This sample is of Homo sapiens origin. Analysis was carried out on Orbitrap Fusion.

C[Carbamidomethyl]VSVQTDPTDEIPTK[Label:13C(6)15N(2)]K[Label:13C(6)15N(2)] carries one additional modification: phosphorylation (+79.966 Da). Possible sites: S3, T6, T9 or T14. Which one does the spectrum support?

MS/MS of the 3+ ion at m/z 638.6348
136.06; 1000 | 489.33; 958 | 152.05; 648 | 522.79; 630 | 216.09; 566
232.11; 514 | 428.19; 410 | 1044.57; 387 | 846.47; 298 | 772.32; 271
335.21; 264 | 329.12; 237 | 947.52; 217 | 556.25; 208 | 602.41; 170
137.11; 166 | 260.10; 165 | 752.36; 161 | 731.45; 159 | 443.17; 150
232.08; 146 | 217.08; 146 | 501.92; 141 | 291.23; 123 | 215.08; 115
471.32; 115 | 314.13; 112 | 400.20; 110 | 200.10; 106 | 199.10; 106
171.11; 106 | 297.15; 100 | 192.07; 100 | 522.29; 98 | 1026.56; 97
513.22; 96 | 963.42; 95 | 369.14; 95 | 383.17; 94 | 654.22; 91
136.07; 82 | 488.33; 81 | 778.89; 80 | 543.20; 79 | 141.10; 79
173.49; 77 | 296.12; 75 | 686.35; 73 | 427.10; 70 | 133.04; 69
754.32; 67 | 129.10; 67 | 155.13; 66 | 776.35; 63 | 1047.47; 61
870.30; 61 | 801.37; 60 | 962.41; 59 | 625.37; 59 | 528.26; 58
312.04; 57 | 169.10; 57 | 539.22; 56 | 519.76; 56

Ion evidence (b3 at 427.10 and b5 at 654.22) fits S3, not T6. y9^2+ at 522.79, y8 at 947.52 and y9 at 1044.57 can be matched with the modification on S3, but not with it on T9. The signal assigned to y4 at 489.33, y9^2+ at 522.79 and y9 at 1044.57 is compatible with S3 and not with T14. With the modification at S3, the peptide reads C[Carbamidomethyl]VS[Phospho]VQTDPTDEIPTK[Label:13C(6)15N(2)]K[Label:13C(6)15N(2)].

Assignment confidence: 0.99
Fragment assignments: 133.04 a1, 137.11 y1-H2O, 155.13 y1, 171.11 PT-CO internal, 199.10 PT internal, 217.08 TD internal, 232.11 a2, 260.10 b2, 291.23 y2, 296.12 TDP-H2O internal, 314.13 TDP internal, 329.12 b3-H3PO4, 335.21 PTK[Label:13C(6)15N(2)] internal, 427.10 b3, 428.19 b4-H3PO4, 443.17 PTDE internal, 471.32 y4-H2O, 489.33 y4, 522.79 y9^2+, 556.25 b5-H3PO4, 602.41 y5, 654.22 b5, 686.35 y12-NH3^2+, 731.45 y6, 772.32 b7-H3PO4, 778.89 y14-H3PO4^2+, 846.47 y7, 870.30 b7, 947.52 y8, 1026.56 y9-H2O, 1044.57 y9